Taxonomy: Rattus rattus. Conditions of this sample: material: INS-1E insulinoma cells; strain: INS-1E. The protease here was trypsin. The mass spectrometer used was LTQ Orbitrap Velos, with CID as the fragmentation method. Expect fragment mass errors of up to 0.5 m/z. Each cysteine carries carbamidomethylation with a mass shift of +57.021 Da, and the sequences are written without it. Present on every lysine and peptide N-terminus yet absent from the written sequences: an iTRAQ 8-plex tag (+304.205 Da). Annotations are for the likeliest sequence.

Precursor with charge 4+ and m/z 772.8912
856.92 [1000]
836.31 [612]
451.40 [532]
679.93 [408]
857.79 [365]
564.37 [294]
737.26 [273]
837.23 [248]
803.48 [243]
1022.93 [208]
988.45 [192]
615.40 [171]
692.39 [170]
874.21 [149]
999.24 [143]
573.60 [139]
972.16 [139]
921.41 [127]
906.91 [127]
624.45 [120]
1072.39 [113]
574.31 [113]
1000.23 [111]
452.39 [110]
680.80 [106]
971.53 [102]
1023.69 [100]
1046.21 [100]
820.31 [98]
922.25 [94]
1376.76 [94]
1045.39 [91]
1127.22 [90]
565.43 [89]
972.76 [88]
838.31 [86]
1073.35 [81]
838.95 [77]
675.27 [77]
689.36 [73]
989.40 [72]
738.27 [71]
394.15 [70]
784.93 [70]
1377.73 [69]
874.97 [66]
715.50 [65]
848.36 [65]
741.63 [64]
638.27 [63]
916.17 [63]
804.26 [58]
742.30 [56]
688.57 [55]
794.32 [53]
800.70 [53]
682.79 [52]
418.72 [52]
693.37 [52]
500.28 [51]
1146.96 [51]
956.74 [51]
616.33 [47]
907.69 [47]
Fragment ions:
- y1, 451.40
- y2, 564.37
- y3, 692.39
- y4, 820.31
- y11(2+), 856.92
- y12(2+), 921.41
- y13(2+), 972.16
- y14(2+), 1045.39
- y15(2+), 1127.22
- b3, 638.27
- b4, 737.26
- b5, 836.31
- b8(2+), 624.45
- b9, 1376.76
- y3-17, 675.27
- y4-17, 803.48
- y1+i, 452.39
- y2+i, 565.43
- y3+i, 693.37
- b4+i, 738.27
- b5+i, 837.23
- b9+i, 1377.73
Candidate: GFEVVYM[+15.9949]TEP[+15.9949]IDEYCVQQLK
Certainty: fair
Alternative assignments: n/a
Precursor neutral mass: 3087.536 Da